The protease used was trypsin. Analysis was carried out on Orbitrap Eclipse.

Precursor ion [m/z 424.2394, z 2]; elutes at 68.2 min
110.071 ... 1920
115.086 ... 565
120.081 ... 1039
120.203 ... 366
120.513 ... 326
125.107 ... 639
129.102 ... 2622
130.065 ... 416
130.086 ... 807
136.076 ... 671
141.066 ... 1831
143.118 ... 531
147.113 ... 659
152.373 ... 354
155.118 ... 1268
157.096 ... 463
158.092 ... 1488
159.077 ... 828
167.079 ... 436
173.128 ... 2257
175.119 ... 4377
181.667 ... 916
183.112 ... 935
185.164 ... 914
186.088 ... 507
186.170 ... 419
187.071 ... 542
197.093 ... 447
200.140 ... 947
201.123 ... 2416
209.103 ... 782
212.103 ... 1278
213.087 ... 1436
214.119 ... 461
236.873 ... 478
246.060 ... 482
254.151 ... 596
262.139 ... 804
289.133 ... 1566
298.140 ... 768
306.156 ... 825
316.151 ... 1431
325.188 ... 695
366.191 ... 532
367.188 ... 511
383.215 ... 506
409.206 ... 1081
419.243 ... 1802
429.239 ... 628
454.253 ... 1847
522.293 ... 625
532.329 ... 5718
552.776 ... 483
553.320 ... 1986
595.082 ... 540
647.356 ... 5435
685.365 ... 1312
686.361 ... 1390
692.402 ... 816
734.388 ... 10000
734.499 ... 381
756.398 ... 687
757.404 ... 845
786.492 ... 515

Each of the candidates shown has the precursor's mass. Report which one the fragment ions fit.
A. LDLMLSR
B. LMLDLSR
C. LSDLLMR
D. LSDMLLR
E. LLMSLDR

Which one? C, LSDLLMR. The b and y ion matches total 2 for A, 2 for B, 9 for C, 6 for D and 2 for E.

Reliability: 0.99
Fragment assignments:
y1-NH3	158.092
a2	173.128
y1	175.119
b2-H2O	183.112
b2	201.123
y2-NH3	289.133
b3-H2O	298.140
y2	306.156
b3	316.151
y3	419.243
b4	429.239
y4	532.329
y5	647.356
y6	734.388